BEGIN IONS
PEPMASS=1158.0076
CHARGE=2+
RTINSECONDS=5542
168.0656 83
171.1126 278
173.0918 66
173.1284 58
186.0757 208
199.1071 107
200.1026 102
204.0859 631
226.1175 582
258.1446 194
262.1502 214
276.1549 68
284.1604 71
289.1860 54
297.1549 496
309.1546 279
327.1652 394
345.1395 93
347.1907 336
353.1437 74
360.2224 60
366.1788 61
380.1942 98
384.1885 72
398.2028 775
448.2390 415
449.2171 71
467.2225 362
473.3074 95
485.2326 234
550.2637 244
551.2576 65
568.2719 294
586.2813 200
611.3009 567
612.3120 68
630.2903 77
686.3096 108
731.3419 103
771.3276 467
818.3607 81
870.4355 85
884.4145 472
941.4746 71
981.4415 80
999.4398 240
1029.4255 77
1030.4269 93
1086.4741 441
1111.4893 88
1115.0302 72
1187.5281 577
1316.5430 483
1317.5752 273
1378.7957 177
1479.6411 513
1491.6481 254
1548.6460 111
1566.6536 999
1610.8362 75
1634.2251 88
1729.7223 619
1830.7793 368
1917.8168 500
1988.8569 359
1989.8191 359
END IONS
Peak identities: 276.1549 [y2], 347.1907 [y3], 448.2390 [y4], 611.3009 [y5], 771.3276 [y6], 884.4145 [y7], 1086.4741 [y9], 1187.5281 [y10], 1566.6536 [y13], 1729.7223 [y14], 1830.7793 [y15], 1917.8168 [y16], 199.1071 [b2], 327.1652 [b3], 398.2028 [b4], 485.2326 [b5], 586.2813 [b6], 999.4398 [b9], 258.1446 [y2-H2O], 1548.6460 [y13-H2O], 309.1546 [b3-H2O], 380.1942 [b4-H2O], 467.2225 [b5-H2O], 568.2719 [b6-H2O], 818.3607 [b8-H2O], 171.1126 [a2], 173.0918 [internal TA], 200.1026 [internal QA], 226.1175 [internal PQ], 297.1549 [internal PQA], 384.1885 [internal PQAS]
Assignment: TPQASTYSYETSDLC(cam)YTAEK (confident)
Theoretical neutral mass: 2313.9947 Da | Error: +2.6 ppm | Explained intensity: 66% | Bonds covered: 15 of 19 | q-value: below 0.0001 | Measured neutral mass: 2314.001 Da

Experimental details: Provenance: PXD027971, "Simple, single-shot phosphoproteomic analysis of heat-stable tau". Organisms in this study: Macaca mulatta and Rattus norvegicus. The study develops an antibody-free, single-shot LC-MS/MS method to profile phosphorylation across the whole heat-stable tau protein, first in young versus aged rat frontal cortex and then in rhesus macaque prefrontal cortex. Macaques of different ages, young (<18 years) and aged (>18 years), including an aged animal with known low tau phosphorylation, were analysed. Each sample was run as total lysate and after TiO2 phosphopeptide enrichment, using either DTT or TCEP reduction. The enzyme used for digestion was trypsin. Spectra were acquired on Q Exactive.